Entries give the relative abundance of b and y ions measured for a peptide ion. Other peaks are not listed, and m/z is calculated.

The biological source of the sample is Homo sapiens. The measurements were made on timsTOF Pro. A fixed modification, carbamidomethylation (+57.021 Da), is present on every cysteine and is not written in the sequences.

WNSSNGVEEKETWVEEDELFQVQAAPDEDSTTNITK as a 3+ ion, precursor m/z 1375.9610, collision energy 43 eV
[248.160,6802] y2
[361.245,7129] y3
[475.287,3853] y4
[646.304,10000] y12++
[745.326,5493] b7
[879.442,4099] y8
[1220.564,8853] y11
[1382.622,4673] b23++

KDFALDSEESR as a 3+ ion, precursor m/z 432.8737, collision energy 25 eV
[244.129,8086] b2
[262.151,5791] y2
[391.194,4592] y3
[391.198,4451] b3
[462.235,4451] b4
[520.236,479] y4
[575.319,5215] b5
[607.268,10000] y5
[690.346,3733] b6
[722.295,4880] y6
[777.378,3828] b7
[835.379,2678] y7

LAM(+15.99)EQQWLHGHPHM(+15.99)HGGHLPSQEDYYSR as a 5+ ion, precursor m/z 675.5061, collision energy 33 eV
[524.223,4565] y8++
[588.278,8843] y4
[589.265,797] b5
[703.305,4927] y5
[717.324,4058] b6
[832.347,10000] y6
[903.403,5581] b7
[960.406,6089] y7
[1013.945,5508] y17++
[1047.438,5723] y8
[1347.626,5220] b11

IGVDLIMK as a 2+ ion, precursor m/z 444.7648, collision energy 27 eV
[270.181,5288] b3
[278.153,5142] y2
[385.208,7642] b4
[391.237,8145] y3
[498.292,8071] b5
[504.321,7285] y4
[619.348,3428] y5
[718.417,5288] y6
[775.438,10000] y7

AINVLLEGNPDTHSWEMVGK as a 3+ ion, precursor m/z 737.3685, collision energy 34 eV
[299.171,10000] b3
[398.240,4187] b4
[434.243,7207] y4
[700.817,6860] y12++
[793.849,7441] y14++
[850.391,9766] y15++
[906.933,1163] y16++
[973.456,10000] y8
[1013.489,7324] y18++
[1237.642,4070] b12
[1286.583,3953] y11

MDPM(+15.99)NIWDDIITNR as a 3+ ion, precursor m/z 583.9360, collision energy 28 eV
[390.210,7979] y3
[503.294,10000] y4
[605.206,2524] b5
[616.378,7778] y5
[718.290,3333] b6
[731.405,5049] y6
[846.432,5049] y7
[1032.511,2222] y8

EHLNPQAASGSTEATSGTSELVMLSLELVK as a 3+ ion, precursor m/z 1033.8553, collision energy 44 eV
[246.181,3110] y2
[267.109,7407] b2
[359.265,10000] y3
[380.193,5776] b3
[488.308,9854] y4
[494.236,2964] b4
[591.289,6445] b5
[597.281,5928] b12++
[601.392,3999] y5
[661.802,6074] b13++
[688.424,4297] y6
[697.321,8521] b14++
[719.347,963] b6
[747.845,5850] b15++
[790.384,2371] b7
[791.361,4443] b16++
[801.508,3037] y7
[819.871,8667] b17++
[853.966,4666] y16++
[861.421,9185] b8
[913.911,5850] b19++
[932.549,4519] y8
[948.453,6221] b9
[1005.475,8740] b10
[1031.617,4814] y9
[1034.974,6963] b21++
[1084.509,6592] b22++
[1092.507,4741] b11
[1144.701,4814] y10
[1273.744,741] y11
[1322.597,3186] b13
[1461.823,2074] y13

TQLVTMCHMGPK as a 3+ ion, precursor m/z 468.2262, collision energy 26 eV
[301.187,8115] y3
[343.198,6543] b3
[430.682,6919] y7++
[432.228,9810] y4
[481.206,8994] y8++
[530.740,6289] y9++
[569.286,4087] y5
[587.282,6353] y10++
[729.317,10000] y6
[860.358,3711] y7
[961.405,6040] y8
[1060.474,2515] y9

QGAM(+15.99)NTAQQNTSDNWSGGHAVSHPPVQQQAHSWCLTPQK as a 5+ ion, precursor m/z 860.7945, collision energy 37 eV
[372.224,3577] y3
[404.160,3511] b4
[473.272,2185] y4
[510.253,3774] y8++
[518.203,4768] b5
[619.250,2649] b6
[690.288,4636] b7
[746.387,5166] y6
[818.346,1987] b8
[904.449,10000] y15++
[946.405,3840] b9
[952.975,4238] y16++
[1019.498,3445] y8
[1021.505,3376] y17++
[1060.448,2318] b10
[1156.557,7617] y9

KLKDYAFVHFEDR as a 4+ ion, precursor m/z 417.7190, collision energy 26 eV
[290.146,4158] y2
[324.689,3674] b5++
[352.162,10000] y5++
[401.696,2198] y6++
[419.188,1747] y3
[475.230,3796] y7++
[510.749,3735] y8++
[566.257,7920] y4
[648.372,1716] b5
[649.794,1837] y10++
[703.316,2440] y5
[713.841,2561] y11++
[770.383,2079] y12++
[802.384,542] y6
[949.453,2981] y7

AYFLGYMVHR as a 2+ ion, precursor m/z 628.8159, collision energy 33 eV
[235.108,4895] b2
[312.178,1137] y2
[382.176,4084] b3
[411.246,2622] y3
[495.260,1764] b4
[542.287,4060] y4
[552.282,1600] b5
[705.350,3201] y5
[715.345,1392] b6
[762.372,10000] y6
[875.456,6104] y7
[1022.524,2783] y8
[1082.513,1857] b9

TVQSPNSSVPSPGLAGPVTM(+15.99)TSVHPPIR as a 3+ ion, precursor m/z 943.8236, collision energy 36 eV
[329.182,10000] b3
[416.214,7910] b4
[482.309,5488] y4
[513.267,5947] b5
[577.803,8496] y10++
[619.367,5161] y5
[627.310,3660] b6
[704.374,6470] y13++
[714.342,3464] b7
[739.893,6406] y14++
[801.374,5688] b8
[873.472,7842] y17++
[900.442,6538] b9
[906.516,6860] y8
[965.514,7715] y19++
[1015.049,4119] y20++
[1058.565,5098] y21++
[1102.081,1438] y22++
[1154.599,2157] y10
[1159.102,5229] y23++
[1174.581,5620] b24++
[1207.628,4182] y24++
[1251.145,3530] y25++
[1315.174,3464] y26++

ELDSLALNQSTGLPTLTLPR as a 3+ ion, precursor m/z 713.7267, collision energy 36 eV
[272.172,6587] y2
[358.161,6123] b3
[385.256,7134] y3
[399.248,10000] y7++
[445.193,6436] b4
[486.303,3411] y4
[558.277,5273] b5
[599.388,6201] y5
[629.314,5894] b6
[700.435,5581] y6
[742.398,3877] b7
[797.488,8447] y7
[856.441,4573] b8
[910.572,1473] y8
[967.594,3643] y9
[984.500,3877] b9
[1068.641,9614] y10
[1155.673,4573] y11
[1229.601,2404] b12